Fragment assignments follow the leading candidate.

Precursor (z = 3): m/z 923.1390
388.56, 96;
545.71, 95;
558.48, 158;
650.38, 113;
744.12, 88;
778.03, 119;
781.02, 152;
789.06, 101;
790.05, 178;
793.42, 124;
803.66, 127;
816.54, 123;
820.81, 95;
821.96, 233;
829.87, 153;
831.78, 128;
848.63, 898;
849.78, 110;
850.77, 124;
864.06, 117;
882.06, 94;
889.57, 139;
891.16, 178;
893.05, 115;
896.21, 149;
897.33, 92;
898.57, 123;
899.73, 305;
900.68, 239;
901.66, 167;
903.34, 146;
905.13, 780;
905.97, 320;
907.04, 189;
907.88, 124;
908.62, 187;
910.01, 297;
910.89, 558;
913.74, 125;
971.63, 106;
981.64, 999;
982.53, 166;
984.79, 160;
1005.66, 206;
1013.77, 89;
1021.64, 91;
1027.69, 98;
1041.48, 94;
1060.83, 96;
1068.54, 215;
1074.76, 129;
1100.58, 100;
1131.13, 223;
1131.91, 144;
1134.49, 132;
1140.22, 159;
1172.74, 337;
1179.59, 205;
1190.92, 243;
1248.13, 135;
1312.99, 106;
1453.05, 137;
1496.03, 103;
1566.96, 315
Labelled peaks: 558.48 [y5]; 1100.58 [y11]; 1005.66 [b19^2+]; 1041.48 [b20^2+ +A]; 1134.49 [b22^2+ +EG]; 1190.92 [b23^2+ +I]; 1013.77 [y10 or y20-H2O^2+]
Best hit: VLYNAYVDGDLSVEESIAAAEGILQK (0.60)

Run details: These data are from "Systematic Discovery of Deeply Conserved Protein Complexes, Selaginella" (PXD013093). Material from Selaginella moellendorffii was analysed. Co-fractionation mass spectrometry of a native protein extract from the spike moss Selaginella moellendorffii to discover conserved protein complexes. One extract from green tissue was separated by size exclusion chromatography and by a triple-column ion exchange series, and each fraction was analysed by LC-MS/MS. Recorded for this sample: run type: fraction series; material: green tissue; extract: native protein extract, size exclusion chromatography; fraction: SEC fraction 06. Digestion: trypsin. Mass spectrometer: Orbitrap Fusion Lumos. The fragment scans are low resolution (about ±0.5 m/z).